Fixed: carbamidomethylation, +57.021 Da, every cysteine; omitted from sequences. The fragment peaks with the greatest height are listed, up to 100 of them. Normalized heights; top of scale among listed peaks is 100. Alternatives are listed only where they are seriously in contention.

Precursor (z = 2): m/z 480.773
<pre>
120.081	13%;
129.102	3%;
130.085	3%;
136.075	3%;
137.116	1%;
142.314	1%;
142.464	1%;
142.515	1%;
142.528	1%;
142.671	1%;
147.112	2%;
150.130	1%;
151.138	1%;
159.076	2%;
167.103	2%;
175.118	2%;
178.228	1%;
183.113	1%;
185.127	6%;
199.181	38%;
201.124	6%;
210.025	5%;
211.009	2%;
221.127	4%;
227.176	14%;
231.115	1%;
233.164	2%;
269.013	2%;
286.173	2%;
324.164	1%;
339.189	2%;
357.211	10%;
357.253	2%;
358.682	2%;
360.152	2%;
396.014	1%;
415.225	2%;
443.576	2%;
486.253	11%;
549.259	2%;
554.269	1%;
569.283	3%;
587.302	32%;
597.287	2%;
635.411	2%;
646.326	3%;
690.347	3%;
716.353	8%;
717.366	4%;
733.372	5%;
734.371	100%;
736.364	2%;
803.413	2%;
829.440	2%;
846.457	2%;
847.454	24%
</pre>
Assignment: ILFTEATR[Label:13C(6)15N(4)] (99%)
PTMs: a heavy SILAC label on R8; Chemical formula: C37[13C]6H71N7[15N]4O13; Calculated monoisotopic mass: 959.5316 Da; From protein: 26S proteasome non-ATPase regulatory subunit 8 (PSMD8, P48556); Position in protein: 282-289
Marked peaks: {"120.08": "F immonium", "185.13": "y1", "199.18": "a2", "227.18": "b2", "286.17": "y2", "357.21": "y3", "358.68": "y6-H2O++", "415.23": "y7-H2O++", "486.25": "y4", "569.28": "y5-H2O", "587.30": "y5", "716.35": "y6-H2O", "734.37": "y6", "829.44": "y7-H2O", "847.45": "y7"}

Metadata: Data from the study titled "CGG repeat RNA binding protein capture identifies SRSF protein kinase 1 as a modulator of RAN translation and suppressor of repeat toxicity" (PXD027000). Source species: Homo sapiens. Conditions of this sample: strain: HEK293T; material: cells; extract: FLAG pull-down of PP7-tagged RNA. Digestion was done with trypsin. Run on Orbitrap Fusion, fragmented with HCD.